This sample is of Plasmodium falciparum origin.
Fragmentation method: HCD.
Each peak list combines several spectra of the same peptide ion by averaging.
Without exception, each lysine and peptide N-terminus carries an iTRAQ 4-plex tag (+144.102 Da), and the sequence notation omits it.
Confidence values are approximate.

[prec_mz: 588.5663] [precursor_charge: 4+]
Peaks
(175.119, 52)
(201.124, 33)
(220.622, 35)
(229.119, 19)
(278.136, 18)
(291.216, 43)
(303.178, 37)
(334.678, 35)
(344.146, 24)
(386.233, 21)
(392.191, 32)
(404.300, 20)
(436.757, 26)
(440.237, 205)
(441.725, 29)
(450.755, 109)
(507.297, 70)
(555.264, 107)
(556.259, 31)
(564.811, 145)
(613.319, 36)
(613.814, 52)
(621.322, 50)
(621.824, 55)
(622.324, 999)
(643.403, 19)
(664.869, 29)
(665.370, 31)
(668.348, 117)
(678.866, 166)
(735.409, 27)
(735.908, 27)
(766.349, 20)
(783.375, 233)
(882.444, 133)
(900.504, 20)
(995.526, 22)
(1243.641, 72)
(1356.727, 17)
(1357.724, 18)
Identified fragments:
175.119 → y1+
303.178 → y2+
440.237 → y3+
220.622 → y3++
555.264 → y4+
278.136 → y4++
668.348 → y5+
334.678 → y5++
783.375 → y6+
392.191 → y6++
882.444 → y7+
441.725 → y7++
995.526 → y8+
643.403 → b4+
386.233 → b5++
900.504 → b6+
450.755 → b6++
507.297 → b7++
564.811 → b8++
1243.641 → b9+
622.324 → b9++
1356.727 → b10+
678.866 → b10++
735.409 → b11++
766.349 → y6-NH3+
613.319 → b9-H2O++
613.814 → b9-NH3++
201.124 → internal LD-CO
229.119 → internal LD
344.146 → internal LDD
556.259 → y4+ M+1
735.908 → b11++ M+1
1357.724 → b10+ M+1
Candidate: TRLQQELDDLLVDLDHQR (very high)
Formula: C97[13C]3H167N30[15N]O34
Theoretical neutral mass: 2350.2363 Da
Explained intensity: 92%
Backbone bonds with an ion: 14 of 17
Order taken from the database: T1-Q4